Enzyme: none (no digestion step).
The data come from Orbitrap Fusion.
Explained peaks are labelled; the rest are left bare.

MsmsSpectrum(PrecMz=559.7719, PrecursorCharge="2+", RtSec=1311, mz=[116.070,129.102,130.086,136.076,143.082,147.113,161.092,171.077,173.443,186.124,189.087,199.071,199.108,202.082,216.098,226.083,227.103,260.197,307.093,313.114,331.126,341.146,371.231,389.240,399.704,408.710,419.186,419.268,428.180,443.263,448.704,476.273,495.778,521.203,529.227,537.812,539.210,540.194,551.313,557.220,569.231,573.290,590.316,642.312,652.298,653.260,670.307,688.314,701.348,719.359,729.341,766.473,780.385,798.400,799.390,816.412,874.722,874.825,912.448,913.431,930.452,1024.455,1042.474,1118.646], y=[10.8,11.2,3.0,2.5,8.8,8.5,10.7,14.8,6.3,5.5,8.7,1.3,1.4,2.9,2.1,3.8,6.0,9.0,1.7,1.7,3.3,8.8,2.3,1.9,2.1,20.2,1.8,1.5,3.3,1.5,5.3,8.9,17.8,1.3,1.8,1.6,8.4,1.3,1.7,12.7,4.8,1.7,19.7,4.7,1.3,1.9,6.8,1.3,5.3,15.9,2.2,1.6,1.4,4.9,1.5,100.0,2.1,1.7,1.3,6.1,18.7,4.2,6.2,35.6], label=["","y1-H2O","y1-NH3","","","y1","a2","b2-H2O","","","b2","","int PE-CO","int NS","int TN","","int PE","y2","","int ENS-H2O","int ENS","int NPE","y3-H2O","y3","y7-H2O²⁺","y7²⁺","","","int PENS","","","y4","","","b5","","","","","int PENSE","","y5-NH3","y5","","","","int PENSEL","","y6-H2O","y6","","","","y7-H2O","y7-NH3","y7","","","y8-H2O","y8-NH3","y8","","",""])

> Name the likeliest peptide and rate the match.
STNPENSELK
Conf.: 99%

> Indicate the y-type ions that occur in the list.
y1, y2, y3, y4, y5, y6, y7 and y8.